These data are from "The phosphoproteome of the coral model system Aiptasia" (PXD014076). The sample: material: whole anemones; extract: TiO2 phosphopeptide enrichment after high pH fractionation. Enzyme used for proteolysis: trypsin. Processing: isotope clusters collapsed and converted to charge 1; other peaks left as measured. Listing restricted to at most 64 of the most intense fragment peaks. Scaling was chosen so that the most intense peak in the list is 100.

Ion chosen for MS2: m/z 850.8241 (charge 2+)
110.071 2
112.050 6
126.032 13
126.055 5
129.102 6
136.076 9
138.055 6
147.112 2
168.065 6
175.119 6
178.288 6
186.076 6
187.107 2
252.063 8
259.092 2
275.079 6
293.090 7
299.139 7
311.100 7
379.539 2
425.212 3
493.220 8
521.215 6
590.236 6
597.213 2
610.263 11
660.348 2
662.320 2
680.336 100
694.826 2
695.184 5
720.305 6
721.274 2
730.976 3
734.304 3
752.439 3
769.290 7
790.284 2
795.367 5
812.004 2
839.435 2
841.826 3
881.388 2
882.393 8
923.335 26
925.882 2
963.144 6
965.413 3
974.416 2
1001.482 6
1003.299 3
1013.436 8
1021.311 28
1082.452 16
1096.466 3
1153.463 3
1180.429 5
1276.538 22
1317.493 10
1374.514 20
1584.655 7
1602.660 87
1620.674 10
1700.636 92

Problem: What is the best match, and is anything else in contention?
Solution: YYGHS(ph)MSDPGTSYR
How sure: 0.99
Other contenders: none

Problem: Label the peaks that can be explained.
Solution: 110.07 immonium H; 136.08 immonium Y; 175.12 y1; 299.14 a2; 425.21 y3; 493.22 a4; 521.22 b4; 590.24 b5-H3PO4; 610.26 y11-H3PO4++; 662.32 y6-H2O; 680.34 y6; 720.31 y13-H3PO4++; 721.27 b6-H3PO4; 769.29 y13++; 795.37 y7; 841.83 prec-H2O++; 882.39 y8; 923.34 b8-H3PO4; 1003.30 b8-H2O; 1013.44 y9; 1021.31 b8; 1082.45 y10-H3PO4; 1180.43 y10; 1276.54 y12-H3PO4; 1317.49 y11; 1374.51 y12; 1700.64 prec

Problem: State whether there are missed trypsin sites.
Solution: The peptide contains none.

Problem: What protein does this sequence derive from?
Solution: Pyruvate dehydrogenase E1 component subunit alpha (A0A913XX10), residues 291 to 304.

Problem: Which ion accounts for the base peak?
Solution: The peak at m/z 680.336 is assigned to y6, which represents the last 6 residues (PGTSYR), charge 1+.